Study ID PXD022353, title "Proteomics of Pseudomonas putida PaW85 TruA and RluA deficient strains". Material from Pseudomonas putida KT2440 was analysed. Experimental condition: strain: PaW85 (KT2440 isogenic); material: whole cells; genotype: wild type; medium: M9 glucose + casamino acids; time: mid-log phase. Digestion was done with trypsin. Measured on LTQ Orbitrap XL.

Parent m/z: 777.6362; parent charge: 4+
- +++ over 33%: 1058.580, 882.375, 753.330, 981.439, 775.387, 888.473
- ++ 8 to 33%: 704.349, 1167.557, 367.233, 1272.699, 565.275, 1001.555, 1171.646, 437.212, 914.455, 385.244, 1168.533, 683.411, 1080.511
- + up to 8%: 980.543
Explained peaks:
882.375	y7+
753.330	y6+
981.439	y8+
1167.557	y10+
565.275	y4+
437.212	y3+
914.455	b18++
683.411	b7+
1080.511	y9+
Proposed peptides:
1) VGKEGVITVEEGSGLENELSVVEGMQFDR, probability 90%
PTMs: none
Formula: C132H215N35O49S
Calculated mass: 3106.5129 Da
Error: +0.9 ppm
Matched intensity: 50%
Bonds covered: 9 of 28
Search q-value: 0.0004
Measured neutral mass: 3106.516 Da
Residues whose order the peaks leave open: V1-I7, T8-E18, G24-M25, F27-R29